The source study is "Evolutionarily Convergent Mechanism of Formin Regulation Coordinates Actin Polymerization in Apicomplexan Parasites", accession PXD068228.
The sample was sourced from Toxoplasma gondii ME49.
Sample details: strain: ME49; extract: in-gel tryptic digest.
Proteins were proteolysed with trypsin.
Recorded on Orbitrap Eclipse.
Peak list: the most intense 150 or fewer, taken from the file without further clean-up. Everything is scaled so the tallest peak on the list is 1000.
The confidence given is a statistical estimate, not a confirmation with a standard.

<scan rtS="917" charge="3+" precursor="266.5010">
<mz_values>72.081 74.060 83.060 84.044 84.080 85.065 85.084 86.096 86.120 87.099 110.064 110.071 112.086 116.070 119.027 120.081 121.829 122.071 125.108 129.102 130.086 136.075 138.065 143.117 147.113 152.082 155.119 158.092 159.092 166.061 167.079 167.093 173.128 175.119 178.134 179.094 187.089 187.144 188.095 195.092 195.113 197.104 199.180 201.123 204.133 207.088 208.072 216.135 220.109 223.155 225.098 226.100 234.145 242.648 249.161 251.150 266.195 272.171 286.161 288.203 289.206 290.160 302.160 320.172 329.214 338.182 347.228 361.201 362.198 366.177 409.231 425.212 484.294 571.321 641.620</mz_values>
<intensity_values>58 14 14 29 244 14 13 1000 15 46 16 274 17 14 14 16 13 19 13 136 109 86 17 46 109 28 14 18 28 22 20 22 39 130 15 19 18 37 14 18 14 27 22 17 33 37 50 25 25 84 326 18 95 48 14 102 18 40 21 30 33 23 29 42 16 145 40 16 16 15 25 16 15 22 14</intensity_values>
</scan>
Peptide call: LLSHLSK
ID confidence: very high
Molecular formula: C36H64N10O10 | Monoisotopic mass: 796.4807 Da | Precursor error: +0.6 ppm | Cleavages seen: 5 of 6 | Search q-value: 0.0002 | Species: Toxoplasma gondii | Observed mass: 796.481 Da | Order taken from the database: none
Assignments: imm. L/I 86.096, internal SH 225.098, imm. H 110.071, imm. K-NH3 84.080, internal LSH 338.182, y(1)-H2O 129.102, y(1)-NH3 130.086, y(1) 147.113, internal HL 251.150, y(2) 234.145, internal HL-CO 223.155, y(4)(2+) 242.648, imm. L/I isotope 87.099, internal LSH-H2O 320.172, y(3) 347.228, internal LS-CO 173.128, internal SH-H2O 207.088, internal SH-CO 197.104, y(2)-H2O 216.135, a(2) 199.180, y(5) 571.321, y(5)(2+) 286.161, internal SH isotope 226.100, internal LS 201.123, internal SHLS 425.212, y(3)-H2O 329.214, y(4) 484.294, y(1)(2+) 74.060, imm. K-NH3 isotope 85.084